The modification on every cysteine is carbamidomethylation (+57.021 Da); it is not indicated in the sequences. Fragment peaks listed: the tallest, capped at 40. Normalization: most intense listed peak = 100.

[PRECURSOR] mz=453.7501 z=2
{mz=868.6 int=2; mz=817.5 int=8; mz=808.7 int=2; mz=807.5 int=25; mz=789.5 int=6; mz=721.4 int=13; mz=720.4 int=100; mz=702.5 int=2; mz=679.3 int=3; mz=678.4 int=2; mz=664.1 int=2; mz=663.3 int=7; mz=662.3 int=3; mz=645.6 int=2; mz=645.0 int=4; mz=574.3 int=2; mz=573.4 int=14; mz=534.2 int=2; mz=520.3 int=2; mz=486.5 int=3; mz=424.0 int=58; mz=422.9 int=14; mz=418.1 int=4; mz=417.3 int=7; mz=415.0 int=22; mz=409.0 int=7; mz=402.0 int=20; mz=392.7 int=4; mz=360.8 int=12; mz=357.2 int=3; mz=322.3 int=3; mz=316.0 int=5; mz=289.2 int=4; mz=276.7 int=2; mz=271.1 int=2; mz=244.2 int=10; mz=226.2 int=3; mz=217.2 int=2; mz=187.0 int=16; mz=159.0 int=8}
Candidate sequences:
1. VSFSELPK, 99%
PTMs: none
Theoretical neutral mass: 905.4858 Da
Mass error: -0.2 ppm
Share of listed intensity explained: 54%
Stretches of unproven order: S4-E5, P7-K8
Annotation:
m/z 720.4: y6
m/z 807.5: y7
m/z 187.0: b2
m/z 573.4: y5
m/z 721.4: y6 iso1
m/z 360.8: y6++
m/z 244.2: y2
m/z 159.0: a2
m/z 663.3: b6
m/z 789.5: y7-H2O
m/z 357.2: y3
m/z 226.2: y2-H2O
m/z 574.3: y5 iso1
m/z 702.5: y6-H2O

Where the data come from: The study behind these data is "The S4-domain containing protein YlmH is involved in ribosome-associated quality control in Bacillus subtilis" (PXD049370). Organism of origin: Bacillus subtilis subsp. subtilis str. 168. Experimental condition: strain: 168; material: cells; medium: LB; extract: anti-FLAG affinity pull-down, in-gel tryptic digest. The proteins underwent trypsin digestion. Data acquired on Q Exactive Plus. Low-resolution MS/MS; allow 0.5 m/z on fragment masses.